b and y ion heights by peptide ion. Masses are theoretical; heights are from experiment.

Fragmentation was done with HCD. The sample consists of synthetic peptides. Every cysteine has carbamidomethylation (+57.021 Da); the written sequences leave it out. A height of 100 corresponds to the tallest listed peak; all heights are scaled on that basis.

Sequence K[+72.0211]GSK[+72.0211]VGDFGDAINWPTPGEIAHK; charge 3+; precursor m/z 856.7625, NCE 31
147.113 35 y1
173.092 15 b3^2
258.145 26 b2
284.172 17 y2
299.171 30 y5^2
345.177 23 b3
355.209 19 y3
376.208 15 y7^2
426.732 3 y8^2
468.293 17 y4
475.259 23 y9^2
482.243 19 b8^2
545.293 28 b4
644.361 21 b5
654.357 5 y6
717.349 4 b13^2
751.410 44 y7
803.405 15 y15^2
816.410 13 b7
852.457 4 y8
949.510 100 y9
962.963 5 y18^2
963.478 10 b8
1012.497 5 y19^2
1020.500 1 b9
1107.539 6 b20^2
1135.589 28 y10
1206.564 17 b11
1211.587 6 b22^2
1249.632 5 y11
1433.691 5 b13
1433.754 8 y13
1605.802 3 y15

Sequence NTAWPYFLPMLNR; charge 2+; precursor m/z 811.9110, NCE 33
175.119 5 y1
216.098 45 b2
287.135 18 b3
289.162 1 y2
402.246 1 y3
473.214 4 b4
533.286 1 y4
570.267 1 b5
575.807 1 y9^2
630.339 18 y5
668.847 1 y10^2
743.423 7 y6
890.492 8 y7
1053.555 8 y8
1150.608 100 y9
1336.687 10 y10
1407.724 3 y11

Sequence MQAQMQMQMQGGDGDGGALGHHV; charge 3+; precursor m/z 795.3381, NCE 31
118.086 1 y1
255.145 24 y2
260.106 100 b2
281.658 2 y5^2
317.177 1 y6^2
331.143 29 b3
345.688 1 y7^2
374.198 9 y8^2
392.204 10 y3
431.712 1 y9^2
449.226 21 y4
459.202 26 b4
460.223 9 y10^2
517.736 1 y11^2
546.247 6 y12^2
562.310 16 y5
574.758 5 y13^2
590.242 14 b5
633.347 7 y6
638.787 3 y14^2
690.368 9 y7
704.307 6 y15^2
718.301 21 b6
747.390 28 y8
768.336 4 y16^2
833.857 4 y17^2
849.342 13 b7
862.417 9 y9
897.886 2 y18^2
919.438 23 y10
963.406 5 y19^2
977.400 6 b8
1027.435 1 y20^2
1034.465 8 y11
1062.954 4 y21^2
1091.486 12 y12
1108.441 2 b9
1148.508 46 y13
1236.499 1 b10
1276.567 4 y14
1293.521 1 b11
1407.607 9 y15
1522.591 1 b14
1535.666 3 y16
1637.618 1 b15
1666.706 3 y17

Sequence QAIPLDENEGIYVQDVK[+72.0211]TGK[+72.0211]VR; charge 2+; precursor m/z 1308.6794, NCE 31
175.119 65 y1
200.103 70 b2
274.187 24 y2
313.187 67 b3
410.240 20 b4
474.303 1 y3
531.325 4 y4
632.373 34 y5
638.351 5 b6
832.489 52 y6
881.436 6 b8
931.557 38 y7
1046.584 35 y8
1152.589 78 y19^2
1174.643 78 y9
1221.624 3 b21^2
1244.650 6 y21^2
1273.711 47 y10
1436.774 100 y11
1549.858 18 y12
1570.775 6 b14
1606.880 12 y13
1735.922 3 y14
1849.965 16 y15
1984.986 8 b17

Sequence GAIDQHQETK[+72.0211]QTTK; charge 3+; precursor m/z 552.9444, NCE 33
129.066 18 b2
147.113 30 y1
248.160 33 y2
349.208 28 y3
477.267 22 y4
586.799 63 y9^2
708.342 100 y11^2
764.884 70 y12^2
778.430 22 y6
907.473 33 y7
1035.532 48 y8